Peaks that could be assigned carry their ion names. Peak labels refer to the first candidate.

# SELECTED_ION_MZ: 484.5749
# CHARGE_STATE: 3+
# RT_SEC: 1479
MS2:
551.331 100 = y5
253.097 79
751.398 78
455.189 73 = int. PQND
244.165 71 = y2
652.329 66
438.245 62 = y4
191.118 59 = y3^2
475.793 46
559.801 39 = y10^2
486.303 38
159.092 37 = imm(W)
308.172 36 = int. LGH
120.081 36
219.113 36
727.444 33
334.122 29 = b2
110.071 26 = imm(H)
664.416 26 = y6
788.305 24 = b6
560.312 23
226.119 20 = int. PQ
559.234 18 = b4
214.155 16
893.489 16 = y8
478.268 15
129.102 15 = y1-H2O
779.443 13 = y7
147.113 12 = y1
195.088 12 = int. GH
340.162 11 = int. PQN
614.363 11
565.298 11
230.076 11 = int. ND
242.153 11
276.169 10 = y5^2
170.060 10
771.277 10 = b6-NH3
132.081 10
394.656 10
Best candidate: WM(+15.99)PQNDLLGHPK 99%
Molecular formula: C65H98N18O18S | Monoisotopic mass: 1450.7027 Da | Bonds covered: 9 of 11 | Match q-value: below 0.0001 | Neutral mass: 1450.703 Da | Order not fixed by the main ion series: W1-M2, P3-Q4
Likely interfering peptide: AFVSSPSFK [z=2] - 219.113 (b2), 478.268 (y4), 565.298 (y5), 652.329 (y6), 751.398 (y7)

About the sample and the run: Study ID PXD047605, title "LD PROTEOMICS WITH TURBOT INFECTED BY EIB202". The sample is from Scophthalmus maximus. Liver homogenised in sucrose buffer, lipid droplets purified by ultracentrifugation and washing, proteins extracted; 4D label-free LC-MS/MS on Q Exactive HF. Sample details: material: liver lipid droplets; time: 48 hours post-injection; treatment: PBS injection (control). Digestion: trypsin. Acquisition: HCD on Q Exactive HF.